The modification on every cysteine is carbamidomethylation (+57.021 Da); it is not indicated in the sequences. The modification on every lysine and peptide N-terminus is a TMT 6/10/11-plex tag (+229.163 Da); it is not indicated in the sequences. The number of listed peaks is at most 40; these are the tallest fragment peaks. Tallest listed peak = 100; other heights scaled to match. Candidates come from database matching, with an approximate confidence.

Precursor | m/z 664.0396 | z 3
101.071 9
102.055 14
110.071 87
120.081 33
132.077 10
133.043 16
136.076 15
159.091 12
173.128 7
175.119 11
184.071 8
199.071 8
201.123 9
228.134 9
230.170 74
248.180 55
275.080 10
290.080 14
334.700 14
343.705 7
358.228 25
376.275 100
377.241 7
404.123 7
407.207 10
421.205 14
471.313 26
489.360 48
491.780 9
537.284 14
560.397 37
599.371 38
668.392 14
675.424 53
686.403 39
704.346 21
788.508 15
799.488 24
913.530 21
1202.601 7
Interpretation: QIQSLNCEIDALK
ID confidence: 0.99
Elemental formula: C80[13C]8H150N20[15N]2O27S
Theoretical neutral mass: 1989.0971 Da
Share of listed intensity explained: 65%
Cleavages seen: 11 of 12
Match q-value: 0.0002
Source protein: Peripherin (PRPH, I3KSS6)
Neutral mass: 1989.097 Da
Peak annotations:
mz,ion
101.071,imm. Q
102.055,imm. E
133.043,imm. C(cam)
173.128,int(SL-CO)
201.123,int(SL)
228.134,int(LN)
230.170,tag ion
275.080,int(NC)
290.080,int(CE)
358.228,b1+
376.275,y1+
404.123,int(NCE)
471.313,b2+
489.360,y2+
560.397,y3+
599.371,b3+
668.392,b4-H2O+
675.424,y4+
686.403,b4+
788.508,y5+
799.488,b5+
913.530,b6+
1202.601,b8+

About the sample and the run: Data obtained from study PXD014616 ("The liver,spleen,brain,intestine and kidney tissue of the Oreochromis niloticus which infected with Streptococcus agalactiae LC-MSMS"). Biological source: Oreochromis niloticus niloticus. Conditions of this sample: fraction: 10. Enzyme used for proteolysis: trypsin. Fragmentation by HCD; spectra measured on Q Exactive.